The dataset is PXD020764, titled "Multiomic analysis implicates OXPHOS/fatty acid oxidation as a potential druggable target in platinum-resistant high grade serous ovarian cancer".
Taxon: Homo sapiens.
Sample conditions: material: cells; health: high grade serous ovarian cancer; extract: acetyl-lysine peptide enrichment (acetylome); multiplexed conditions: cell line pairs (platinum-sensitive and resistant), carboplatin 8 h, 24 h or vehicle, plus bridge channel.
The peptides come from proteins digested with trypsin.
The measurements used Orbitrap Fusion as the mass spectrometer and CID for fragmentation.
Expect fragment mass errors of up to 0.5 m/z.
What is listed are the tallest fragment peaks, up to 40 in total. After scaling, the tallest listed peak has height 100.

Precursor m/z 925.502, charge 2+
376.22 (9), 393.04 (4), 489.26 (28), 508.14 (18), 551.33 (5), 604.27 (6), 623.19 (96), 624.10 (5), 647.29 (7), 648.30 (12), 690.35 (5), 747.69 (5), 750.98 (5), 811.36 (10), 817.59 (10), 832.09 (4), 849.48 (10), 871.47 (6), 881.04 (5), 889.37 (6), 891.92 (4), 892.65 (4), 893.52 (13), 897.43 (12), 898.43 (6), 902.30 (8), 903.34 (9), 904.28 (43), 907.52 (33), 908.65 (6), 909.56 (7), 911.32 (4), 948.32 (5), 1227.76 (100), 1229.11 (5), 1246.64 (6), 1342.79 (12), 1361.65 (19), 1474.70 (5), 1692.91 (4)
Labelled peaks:
376.22 → y1 +K(tmt)
489.26 → y2 +I
604.27 → y3 +D
902.30 → y5 +QK(ac)
1227.76 → y8 +PEV
1342.79 → y9 +D
393.04 → b1 +(tmt)-Y
508.14 → b2 +D
623.19 → b3 +D
849.48 → b5 +PE
948.32 → b6 +V
1246.64 → b8 +QK(ac)
1361.65 → b9 +D
1474.70 → b10 +I
624.10 → b3 13C
Likeliest peptide: (tmt)-YDDPEVQK(ac)DIK(tmt) [very strong]
Molecular formula: C77[13C]8H134N16[15N]2O27
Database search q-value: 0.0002
From protein: Stress-70 protein, mitochondrial (HSPA9, P38646)
Position in protein: 128-138
Species: Homo sapiens
Precursor neutral mass: 1848.989 Da